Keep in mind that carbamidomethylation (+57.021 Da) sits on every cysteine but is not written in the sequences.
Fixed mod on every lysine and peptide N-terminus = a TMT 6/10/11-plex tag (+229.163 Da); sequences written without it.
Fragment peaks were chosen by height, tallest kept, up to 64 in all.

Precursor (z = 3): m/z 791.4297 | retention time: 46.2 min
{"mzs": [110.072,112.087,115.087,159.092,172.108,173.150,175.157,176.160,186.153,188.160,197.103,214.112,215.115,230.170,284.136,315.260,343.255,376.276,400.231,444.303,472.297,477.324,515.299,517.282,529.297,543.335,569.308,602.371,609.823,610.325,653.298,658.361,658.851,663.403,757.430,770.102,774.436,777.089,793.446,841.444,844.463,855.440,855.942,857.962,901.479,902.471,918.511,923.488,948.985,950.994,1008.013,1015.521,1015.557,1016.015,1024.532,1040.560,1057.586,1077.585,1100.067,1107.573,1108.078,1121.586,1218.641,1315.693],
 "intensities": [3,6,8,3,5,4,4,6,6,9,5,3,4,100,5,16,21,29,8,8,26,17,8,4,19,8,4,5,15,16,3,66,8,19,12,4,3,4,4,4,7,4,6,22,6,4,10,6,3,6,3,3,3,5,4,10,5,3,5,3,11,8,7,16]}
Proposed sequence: LEADVSGRPPPTMEWTK
Conf.: confident
Monoisotopic mass: 2371.2612 Da
Mass error: +2.6 ppm
Matched intensity: 78%
Taxon: Mus musculus
Order taken from the database: M13-E14
Fragment ions:
230.170: intact tag
658.361: b4+
376.276: y1+
472.297: b2+
857.962: y13++
343.255: b1+
529.297: b8++
663.403: y3+
477.324: y2+
1315.693: y9+
315.260: a1+
610.325: y8++ isotope
609.823: y8++
757.430: b5+
1040.560: b8-NH3+
400.231: int. VSGR
1121.586: y7+
543.335: b3+
444.303: a2+
1218.641: y8+
844.463: b6+
112.087: imm. R-NH3
901.479: b7+
855.942: b14++ isotope
923.488: y5+
950.994: y15++
1057.586: b8+
1016.015: y16++ isotope
569.308: b9-NH3++
855.440: b14++
1024.532: y6+
774.436: y4-H2O+
159.092: imm. W
1015.521: y16++
653.298: int. PPPTME

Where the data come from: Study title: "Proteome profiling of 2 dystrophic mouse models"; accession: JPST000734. Sampled organism(s): Mus musculus. Recorded for this sample: strain: C57BL/6 background; material: tibialis anterior muscle; health: mixed: healthy and Duchenne muscular dystrophy models; time: 16 weeks of age; multiplexed genotypes: wild type, mdx, mdx52 (3 mice each); fraction: IEF fraction 57. Protease for the digest: trypsin. How were the spectra acquired? On Q Exactive, using HCD.